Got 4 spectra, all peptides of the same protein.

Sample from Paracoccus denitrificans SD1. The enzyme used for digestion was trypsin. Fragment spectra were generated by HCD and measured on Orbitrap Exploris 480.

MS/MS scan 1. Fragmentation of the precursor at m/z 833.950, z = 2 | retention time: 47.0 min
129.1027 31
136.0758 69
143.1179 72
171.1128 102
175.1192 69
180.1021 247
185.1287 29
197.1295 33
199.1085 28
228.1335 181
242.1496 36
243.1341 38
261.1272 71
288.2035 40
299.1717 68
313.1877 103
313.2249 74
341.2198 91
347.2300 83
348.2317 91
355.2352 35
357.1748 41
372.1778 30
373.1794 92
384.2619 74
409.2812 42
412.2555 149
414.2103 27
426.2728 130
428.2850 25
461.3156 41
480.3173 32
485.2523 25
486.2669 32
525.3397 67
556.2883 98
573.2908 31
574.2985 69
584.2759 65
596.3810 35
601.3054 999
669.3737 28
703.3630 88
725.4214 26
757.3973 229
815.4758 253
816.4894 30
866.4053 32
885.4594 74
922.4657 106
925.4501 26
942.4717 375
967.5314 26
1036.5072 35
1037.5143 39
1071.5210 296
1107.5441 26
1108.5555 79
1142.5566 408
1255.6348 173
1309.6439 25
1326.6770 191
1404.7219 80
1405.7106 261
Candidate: AVGLALAEGQGVPQNSR - confident, 99%
Annotated peaks: 143.1179 [a2] | 171.1128 [b2] | 175.1192 [y1] | 185.1287 [int LA] | 197.1295 [int VP] | 228.1335 [b3] | 242.1496 [int GLA] | 313.2249 [a4] | 341.2198 [b4] | 355.2352 [int GLAL] | 384.2619 [a5] | 412.2555 [b5] | 525.3397 [b6] | 584.2759 [y5-NH3] | 596.3810 [b7] | 601.3054 [y5] | 725.4214 [b8] | 757.3973 [y7] | 885.4594 [y8] | 925.4501 [y9-NH3] | 942.4717 [y9] | 967.5314 [b11] | 1071.5210 [y10] | 1142.5566 [y11] | 1255.6348 [y12] | 1309.6439 [y13-NH3] | 1326.6770 [y13]
Probable co-eluting peptide: LM(+15.99)PTVANPEYASLSR, charge 2, m/z 832.92; its peaks: 261.1272 [b2] | 922.4657 [y8] | 1036.5072 [y9] | 1107.5441 [y10] | 1404.7219 [y13]

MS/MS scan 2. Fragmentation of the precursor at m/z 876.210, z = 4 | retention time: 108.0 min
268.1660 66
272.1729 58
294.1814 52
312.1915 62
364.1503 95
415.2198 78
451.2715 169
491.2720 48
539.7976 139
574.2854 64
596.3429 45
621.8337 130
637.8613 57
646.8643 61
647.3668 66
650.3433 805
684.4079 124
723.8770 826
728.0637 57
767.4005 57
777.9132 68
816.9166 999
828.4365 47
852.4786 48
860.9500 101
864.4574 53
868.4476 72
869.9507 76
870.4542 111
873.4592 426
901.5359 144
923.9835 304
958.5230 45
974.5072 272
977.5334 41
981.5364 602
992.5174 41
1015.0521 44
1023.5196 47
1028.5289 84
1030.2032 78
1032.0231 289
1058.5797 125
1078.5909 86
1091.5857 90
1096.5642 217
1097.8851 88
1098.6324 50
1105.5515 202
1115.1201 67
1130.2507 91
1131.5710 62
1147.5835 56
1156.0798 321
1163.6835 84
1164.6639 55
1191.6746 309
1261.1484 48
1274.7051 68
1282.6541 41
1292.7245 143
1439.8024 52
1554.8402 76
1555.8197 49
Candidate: ITAEIRPAEPITFDTTLWFGPEDAAALFRPR - confident, 99%
Annotated peaks: 268.1660 [b3-H2O] | 272.1729 [y2] | 294.1814 [int PIT-H2O] | 312.1915 [int PIT] | 364.1503 [int TFD] | 415.2198 [b4] | 451.2715 [y8 2+] | 491.2720 [b9 2+] | 539.7976 [b10 2+] | 574.2854 [int PITFD] | 596.3429 [b11 2+] | 621.8337 [y11 2+] | 637.8613 [b12-H2O 2+] | 646.8643 [b12 2+] | 647.3668 [b12 2+ isotope] | 650.3433 [y12 2+] | 684.4079 [b6] | 723.8770 [y13 2+] | 777.9132 [b14 2+] | 816.9166 [y14 2+] | 828.4365 [b15 2+] | 864.4574 [y15-H2O 2+] | 869.9507 [b16-H2O 2+] | 870.4542 [b16-NH3 2+] | 873.4592 [y15 2+] | 901.5359 [y8] | 923.9835 [y16 2+] | 974.5072 [y17 2+] | 981.5364 [b9] | 1032.0231 [y18 2+] | 1078.5909 [b10] | 1096.5642 [y29 3+] | 1105.5515 [y19 2+] | 1130.2507 [y30 3+] | 1156.0798 [y20 2+] | 1163.6835 [a11] | 1191.6746 [b11] | 1261.1484 [y22 2+] | 1274.7051 [b12-H2O] | 1282.6541 [y12-NH3] | 1292.7245 [b12] | 1439.8024 [b13]

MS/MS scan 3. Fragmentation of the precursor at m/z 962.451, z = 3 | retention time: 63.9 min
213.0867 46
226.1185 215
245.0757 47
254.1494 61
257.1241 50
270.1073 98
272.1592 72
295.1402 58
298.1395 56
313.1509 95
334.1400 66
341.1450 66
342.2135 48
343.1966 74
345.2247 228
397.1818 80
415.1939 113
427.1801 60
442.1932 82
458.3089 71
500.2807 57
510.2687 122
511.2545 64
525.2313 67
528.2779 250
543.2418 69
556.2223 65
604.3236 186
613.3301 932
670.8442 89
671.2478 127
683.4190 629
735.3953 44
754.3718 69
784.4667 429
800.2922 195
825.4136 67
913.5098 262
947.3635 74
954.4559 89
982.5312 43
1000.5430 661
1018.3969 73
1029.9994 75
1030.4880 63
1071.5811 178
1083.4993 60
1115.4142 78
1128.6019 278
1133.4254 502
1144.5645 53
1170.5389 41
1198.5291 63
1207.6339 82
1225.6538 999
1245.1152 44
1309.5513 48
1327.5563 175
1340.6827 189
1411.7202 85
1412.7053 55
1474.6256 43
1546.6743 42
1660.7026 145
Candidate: ISAAGQPEAEEDEFADPGASETPQIGLR - confident, 99%
Annotated peaks: 213.0867 [int DP] | 226.1185 [int QP] | 245.0757 [int ED] | 254.1494 [b3-H2O] | 257.1241 [int AGQ] | 270.1073 [int DPG] | 272.1592 [b3] | 298.1395 [int PEA] | 313.1509 [int PGAS] | 334.1400 [int FAD] | 341.1450 [int ADPG] | 342.2135 [y6 2+] | 343.1966 [b4] | 345.2247 [y3] | 427.1801 [int PEAE] | 442.1932 [int PGASE] | 458.3089 [y4] | 500.2807 [a6] | 510.2687 [b6-H2O] | 511.2545 [b6-NH3] | 528.2779 [b6] | 543.2418 [int PGASET] | 556.2223 [int PEAEE] | 604.3236 [y12-H2O 2+] | 613.3301 [y12 2+] | 670.8442 [y13 2+] | 671.2478 [int PEAEED] | 683.4190 [y6] | 754.3718 [b8] | 784.4667 [y7] | 825.4136 [b9] | 913.5098 [y8] | 954.4559 [b10] | 982.5312 [y9-H2O] | 1000.5430 [y9] | 1071.5811 [y10] | 1083.4993 [b11] | 1128.6019 [y11] | 1170.5389 [y22-H2O 2+] | 1198.5291 [b12] | 1207.6339 [y12-H2O] | 1225.6538 [y12] | 1309.5513 [b13-H2O] | 1327.5563 [b13] | 1340.6827 [y13] | 1411.7202 [y14] | 1474.6256 [b14] | 1660.7026 [b16]

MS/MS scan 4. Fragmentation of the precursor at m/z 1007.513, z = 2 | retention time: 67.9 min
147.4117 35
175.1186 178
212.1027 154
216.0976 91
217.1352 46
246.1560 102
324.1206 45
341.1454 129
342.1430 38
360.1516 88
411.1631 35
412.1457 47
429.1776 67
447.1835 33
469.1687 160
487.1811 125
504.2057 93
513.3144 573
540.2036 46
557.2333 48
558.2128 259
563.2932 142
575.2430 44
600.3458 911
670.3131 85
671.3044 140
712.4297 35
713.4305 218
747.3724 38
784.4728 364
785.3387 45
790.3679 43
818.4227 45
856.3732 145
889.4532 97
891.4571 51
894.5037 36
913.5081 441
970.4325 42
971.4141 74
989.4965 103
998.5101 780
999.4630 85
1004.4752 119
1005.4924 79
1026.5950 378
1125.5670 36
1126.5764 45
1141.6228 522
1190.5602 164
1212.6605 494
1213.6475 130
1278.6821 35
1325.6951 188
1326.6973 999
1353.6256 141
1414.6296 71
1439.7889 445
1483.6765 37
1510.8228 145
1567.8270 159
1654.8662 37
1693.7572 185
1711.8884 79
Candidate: QSSGSGALNADIEAISPGIAR - confident, 99%
Annotated peaks: 175.1186 [y1] | 216.0976 [b2] | 246.1560 [y2] | 342.1430 [b4-H2O] | 360.1516 [b4] | 429.1776 [b5-H2O] | 447.1835 [b5] | 487.1811 [b6-NH3] | 504.2057 [b6] | 513.3144 [y5] | 557.2333 [b7-H2O] | 558.2128 [b7-NH3] | 575.2430 [b7] | 600.3458 [y6] | 670.3131 [b8-H2O] | 671.3044 [b8-NH3] | 713.4305 [y7] | 784.4728 [y8] | 785.3387 [b9-NH3] | 856.3732 [b10-NH3] | 891.4571 [y19-NH3 2+] | 913.5081 [y9] | 970.4325 [b11-H2O] | 971.4141 [b11-NH3] | 998.5101 [p-H2O 2+] | 1026.5950 [y10] | 1141.6228 [y11] | 1212.6605 [y12] | 1326.6973 [y13] | 1439.7889 [y14] | 1510.8228 [y15] | 1654.8662 [y17] | 1711.8884 [y18]

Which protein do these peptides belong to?
Sel1 domain protein repeat-containing protein (Pden_4745, A1BBB2).

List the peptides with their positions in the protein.
QSSGSGALNADIEAISPGIAR (150-170), ISAAGQPEAEEDEFADPGASETPQIGLR (191-218), ITAEIRPAEPITFDTTLWFGPEDAAALFRPR (284-314), AVGLALAEGQGVPQNSR (338-354).

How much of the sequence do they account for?
19% of the sequence (97 out of 519 residues).